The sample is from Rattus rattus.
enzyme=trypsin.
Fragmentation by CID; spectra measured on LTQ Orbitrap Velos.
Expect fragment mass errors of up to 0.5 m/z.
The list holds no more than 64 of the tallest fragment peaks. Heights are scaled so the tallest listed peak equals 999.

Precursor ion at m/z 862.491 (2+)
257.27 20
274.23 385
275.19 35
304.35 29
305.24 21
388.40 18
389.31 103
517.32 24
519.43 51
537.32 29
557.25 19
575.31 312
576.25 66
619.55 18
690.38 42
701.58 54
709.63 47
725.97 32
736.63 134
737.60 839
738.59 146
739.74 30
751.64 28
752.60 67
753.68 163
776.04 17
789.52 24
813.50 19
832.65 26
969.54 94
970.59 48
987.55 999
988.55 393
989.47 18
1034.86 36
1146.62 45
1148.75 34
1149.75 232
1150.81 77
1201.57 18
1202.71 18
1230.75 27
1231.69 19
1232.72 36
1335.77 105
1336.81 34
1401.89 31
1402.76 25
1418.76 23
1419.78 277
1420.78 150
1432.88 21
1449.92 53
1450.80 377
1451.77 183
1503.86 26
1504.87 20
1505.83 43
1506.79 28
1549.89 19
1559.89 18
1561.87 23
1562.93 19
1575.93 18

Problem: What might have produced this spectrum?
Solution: (itraq8)-K(itraq8)PTVDADDVR, 99%

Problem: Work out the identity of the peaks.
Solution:
  987.55 y9
  737.60 b1
  988.55 y9 13C
  274.23 y2
  1450.80 b8
  575.31 y5
  1149.75 b5
  1451.77 b8 13C
  738.59 b1 13C
  1335.77 b7
  389.31 y3
  969.54 y9-H2O
  1150.81 b5 13C
  576.25 y5 13C
  970.59 y9-H2O 13C
  709.63 a1
  690.38 y6
  1034.86 b4
  1336.81 b7 13C
  725.97 b8 2+
  789.52 y7
  1432.88 b8-H2O
  1549.89 b9

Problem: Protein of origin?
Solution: Transcription initiation factor TFIID subunit 9B (Taf9b, Q62880, Rattus norvegicus), residues 63 to 72; number of other genes with the same peptide: 1.

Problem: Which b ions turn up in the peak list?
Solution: b1, b4, b5, b7, b8 and b9.